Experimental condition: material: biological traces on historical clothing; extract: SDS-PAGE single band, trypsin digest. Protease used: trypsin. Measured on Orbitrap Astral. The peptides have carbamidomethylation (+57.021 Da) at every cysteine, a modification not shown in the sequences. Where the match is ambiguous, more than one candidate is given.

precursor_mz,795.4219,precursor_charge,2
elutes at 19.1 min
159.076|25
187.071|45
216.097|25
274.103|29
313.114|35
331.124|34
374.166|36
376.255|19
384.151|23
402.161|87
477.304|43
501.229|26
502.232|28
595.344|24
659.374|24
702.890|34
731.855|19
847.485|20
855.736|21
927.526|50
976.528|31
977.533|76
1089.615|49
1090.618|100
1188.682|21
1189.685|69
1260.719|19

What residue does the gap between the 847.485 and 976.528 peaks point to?
Gap 129.043: glutamate (E), residue mass 129.043.

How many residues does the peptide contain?
Peptide length = 15 residues.

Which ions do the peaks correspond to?
y3 at 376.255; y4 at 477.304; y7 at 847.485; y8 at 976.528; y9 at 1089.615; y10 at 1188.682; b2 at 187.071; b3 at 274.103; b4 at 331.124; b5 at 402.161; b6 at 501.229; b4-H2O at 313.114; b5-H2O at 384.151; a2 at 159.076; a5 at 374.166; internal-ASG at 216.097

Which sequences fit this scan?
DASGAVIEEQITTKK (99%)